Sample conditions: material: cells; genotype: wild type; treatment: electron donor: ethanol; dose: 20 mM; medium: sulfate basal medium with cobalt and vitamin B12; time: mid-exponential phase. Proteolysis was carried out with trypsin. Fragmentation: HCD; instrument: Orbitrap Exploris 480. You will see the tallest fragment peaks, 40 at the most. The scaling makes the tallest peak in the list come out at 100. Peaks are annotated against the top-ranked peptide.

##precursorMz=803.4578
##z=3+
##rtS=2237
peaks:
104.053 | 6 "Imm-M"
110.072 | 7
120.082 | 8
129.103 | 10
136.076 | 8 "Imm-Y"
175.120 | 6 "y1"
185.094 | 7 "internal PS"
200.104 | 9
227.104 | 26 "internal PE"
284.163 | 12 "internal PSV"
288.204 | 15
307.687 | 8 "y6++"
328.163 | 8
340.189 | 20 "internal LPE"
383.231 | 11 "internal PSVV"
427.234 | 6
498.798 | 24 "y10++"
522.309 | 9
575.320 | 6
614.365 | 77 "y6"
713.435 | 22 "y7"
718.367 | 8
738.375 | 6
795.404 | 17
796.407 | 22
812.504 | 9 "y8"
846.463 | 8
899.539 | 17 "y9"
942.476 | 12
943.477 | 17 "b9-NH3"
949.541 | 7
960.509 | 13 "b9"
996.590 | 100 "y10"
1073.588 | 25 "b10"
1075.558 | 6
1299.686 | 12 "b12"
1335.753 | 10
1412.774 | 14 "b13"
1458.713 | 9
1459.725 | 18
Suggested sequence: INKPGGVYMLPELPSVVPGALTR
Est. probability: 90%
Other candidates: none
Chemical formula: C110H182N28O30S; Mass error: +9.1 ppm; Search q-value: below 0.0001
Likely co-fragmented peptide: AGAQVITAHVPLSSMFGYATDLR [z=3] - b3 at 200.10; y2 at 288.20; b4 at 328.16; b5 at 427.23; y5 at 575.32; y7 at 795.40; y8 at 942.48